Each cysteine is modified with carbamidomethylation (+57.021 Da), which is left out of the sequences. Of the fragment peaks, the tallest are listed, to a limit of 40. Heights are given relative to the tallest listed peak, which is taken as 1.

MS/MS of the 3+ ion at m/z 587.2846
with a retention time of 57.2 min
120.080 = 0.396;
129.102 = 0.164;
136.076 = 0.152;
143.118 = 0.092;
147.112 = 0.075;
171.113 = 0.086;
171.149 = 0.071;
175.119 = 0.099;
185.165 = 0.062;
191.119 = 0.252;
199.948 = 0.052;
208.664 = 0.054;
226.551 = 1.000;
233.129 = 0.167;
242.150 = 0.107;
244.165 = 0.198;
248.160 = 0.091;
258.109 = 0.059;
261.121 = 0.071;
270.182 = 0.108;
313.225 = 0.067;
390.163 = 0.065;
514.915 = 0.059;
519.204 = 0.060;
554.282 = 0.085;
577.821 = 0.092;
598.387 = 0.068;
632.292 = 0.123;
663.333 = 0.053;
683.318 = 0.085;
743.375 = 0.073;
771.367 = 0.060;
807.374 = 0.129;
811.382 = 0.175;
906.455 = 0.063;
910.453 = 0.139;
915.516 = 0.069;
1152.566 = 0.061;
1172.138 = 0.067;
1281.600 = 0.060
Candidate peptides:
* AFPYEELVQENQHR - 0.99
Mods: none
Elemental formula: C78H114N22O25
Monoisotopic mass: 1758.8325 Da
Precursor mass error: -0.3 ppm
Intensity explained: 36%
Backbone bonds with an ion: 8 of 13
Measured neutral mass: 1758.832 Da
Residues whose order the peaks leave open: A1-F2, P3-Y4, E6-L7, N11-H13
Identified fragments: 120.08 = Imm-F, 136.08 = Imm-Y, 175.12 = y1, 191.12 = a2, 390.16 = int(PYE), 519.20 = int(PYEE), 554.28 = y4, 632.29 = int(PYEEL), 683.32 = y5, 771.37 = y12^2+, 811.38 = y6, 910.45 = y7, 1152.57 = y9, 1281.60 = y10

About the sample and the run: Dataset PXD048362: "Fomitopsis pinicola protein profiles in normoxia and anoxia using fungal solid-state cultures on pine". Derived from Fomitopsis pinicola. Protein cleavage by trypsin. Instrument | Orbitrap Exploris 480.